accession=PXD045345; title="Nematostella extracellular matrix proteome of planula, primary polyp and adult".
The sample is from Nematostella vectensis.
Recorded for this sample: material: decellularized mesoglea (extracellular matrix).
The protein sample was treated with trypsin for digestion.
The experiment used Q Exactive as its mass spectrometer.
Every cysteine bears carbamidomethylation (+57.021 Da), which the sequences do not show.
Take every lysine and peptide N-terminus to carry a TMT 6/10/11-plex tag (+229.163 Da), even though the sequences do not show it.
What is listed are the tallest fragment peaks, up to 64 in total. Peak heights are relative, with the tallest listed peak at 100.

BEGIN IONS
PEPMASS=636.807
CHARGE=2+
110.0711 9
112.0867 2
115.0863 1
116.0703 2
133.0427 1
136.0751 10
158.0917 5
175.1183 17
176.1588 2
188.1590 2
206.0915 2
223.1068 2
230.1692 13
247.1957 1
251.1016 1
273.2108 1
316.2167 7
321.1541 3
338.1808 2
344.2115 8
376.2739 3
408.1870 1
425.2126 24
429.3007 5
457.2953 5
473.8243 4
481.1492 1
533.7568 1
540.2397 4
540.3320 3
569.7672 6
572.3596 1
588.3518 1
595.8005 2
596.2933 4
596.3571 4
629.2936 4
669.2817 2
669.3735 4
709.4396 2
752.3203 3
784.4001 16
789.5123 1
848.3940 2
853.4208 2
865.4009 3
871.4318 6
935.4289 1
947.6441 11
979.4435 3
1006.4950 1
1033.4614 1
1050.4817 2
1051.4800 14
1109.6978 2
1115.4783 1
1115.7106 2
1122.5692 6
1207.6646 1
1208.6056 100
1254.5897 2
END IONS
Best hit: NLM[Oxidation]EDSYR 99%
Mods: oxidation on M3 | Chemical formula: C50[13C]4H86N13[15N]O19S | Theoretical neutral mass: 1271.6019 Da | Intensity explained: 41% | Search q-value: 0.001 | Taxon: Nematostella vectensis | Stretches of unproven order: none
What each peak is: 112.0867 -> immonium R-NH3, 136.0751 -> immonium Y, 158.0917 -> y1-NH3, 175.1183 -> y1, 230.1692 -> whole tag, 316.2167 -> a1, 321.1541 -> y2-NH3, 338.1808 -> y2, 344.2115 -> b1, 408.1870 -> y3-NH3, 425.2126 -> y3, 429.3007 -> a2, 457.2953 -> b2, 540.2397 -> y4, 540.3320 -> b3-CH4SO, 669.2817 -> y5, 669.3735 -> b4-CH4SO, 752.3203 -> y6-CH4SO, 784.4001 -> b5-CH4SO, 848.3940 -> b5, 865.4009 -> y7-CH4SO, 871.4318 -> b6-CH4SO, 935.4289 -> b6